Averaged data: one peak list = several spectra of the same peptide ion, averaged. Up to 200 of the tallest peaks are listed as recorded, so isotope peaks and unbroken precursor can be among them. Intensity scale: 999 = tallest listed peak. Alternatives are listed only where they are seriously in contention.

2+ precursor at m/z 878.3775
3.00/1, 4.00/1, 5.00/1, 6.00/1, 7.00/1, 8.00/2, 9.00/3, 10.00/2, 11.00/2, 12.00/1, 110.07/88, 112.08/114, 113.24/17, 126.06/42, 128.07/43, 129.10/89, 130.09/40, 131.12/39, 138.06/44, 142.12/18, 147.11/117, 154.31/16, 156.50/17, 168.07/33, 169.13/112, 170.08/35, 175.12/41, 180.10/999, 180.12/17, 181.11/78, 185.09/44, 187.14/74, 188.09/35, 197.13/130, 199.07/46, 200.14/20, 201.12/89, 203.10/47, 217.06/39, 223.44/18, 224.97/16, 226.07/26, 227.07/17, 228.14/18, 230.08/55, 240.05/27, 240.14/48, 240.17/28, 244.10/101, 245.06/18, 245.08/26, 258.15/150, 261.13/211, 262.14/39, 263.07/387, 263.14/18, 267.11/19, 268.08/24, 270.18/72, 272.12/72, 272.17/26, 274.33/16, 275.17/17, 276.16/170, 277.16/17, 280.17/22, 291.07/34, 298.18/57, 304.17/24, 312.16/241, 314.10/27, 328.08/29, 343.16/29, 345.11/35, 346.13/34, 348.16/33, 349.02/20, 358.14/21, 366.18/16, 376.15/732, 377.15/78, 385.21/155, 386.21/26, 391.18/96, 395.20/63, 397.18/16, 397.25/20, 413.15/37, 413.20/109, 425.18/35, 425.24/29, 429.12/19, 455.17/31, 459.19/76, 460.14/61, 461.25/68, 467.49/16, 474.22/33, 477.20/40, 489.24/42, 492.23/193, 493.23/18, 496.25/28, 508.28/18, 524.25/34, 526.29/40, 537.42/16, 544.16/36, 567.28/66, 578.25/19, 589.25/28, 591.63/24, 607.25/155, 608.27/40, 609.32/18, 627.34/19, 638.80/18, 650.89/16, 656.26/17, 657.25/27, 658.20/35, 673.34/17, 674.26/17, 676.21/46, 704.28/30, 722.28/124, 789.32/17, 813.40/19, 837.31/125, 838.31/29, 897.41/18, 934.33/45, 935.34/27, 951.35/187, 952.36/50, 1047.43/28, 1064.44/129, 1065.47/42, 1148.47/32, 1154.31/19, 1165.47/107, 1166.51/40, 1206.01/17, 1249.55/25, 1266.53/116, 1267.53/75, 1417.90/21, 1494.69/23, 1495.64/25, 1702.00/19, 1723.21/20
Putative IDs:
1) LM(ox)DLTTLN(deam)DDDTDEK 99%
Mods: oxidation on M2 and deamidation on N8
Molecular formula: C70H114N16O34S
Explained intensity: 37%
Bond coverage: 10 of 14
Source protein: Deoxyribose-phosphate aldolase (deoC, P0A6L0)
Residues: 14-28
Stretches of unproven order: L1-M2, T5-N8
Ions assigned:
ion	m/z
y1-H2O+	129.10
y1-NH3+	130.09
y1+	147.11
b2-CH4SO+	197.13
y2-H2O+	258.15
b2+	261.13
y2+	276.16
y2+ M+1	277.16
b3-CH4SO+	312.16
internal TDE	346.13
a3+	348.16
b3-H2O+	358.14
b3+	376.15
b3+ M+1	377.15
y3+	391.18
b4-CH4SO+	425.24
a4+	461.25
y4-H2O+	474.22
internal M(ox)DLT	477.20
b4+	489.24
y4+	492.23
y4+ M+1	493.23
b5-CH4SO+	526.29
y5-H2O+	589.25
y5+	607.25
y5+ M+1	608.27
b6-CH4SO+	627.34
y6-H2O+	704.28
y6+	722.28
y7+	837.31
y7+ M+1	838.31
y8-H2O+	934.33
y8-H2O+ M+1	935.34
y9-H2O+	1047.43
y10-H2O+	1148.47
y13+	1495.64

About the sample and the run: The sample material stems from Escherichia coli. Spectra were acquired by HCD fragmentation.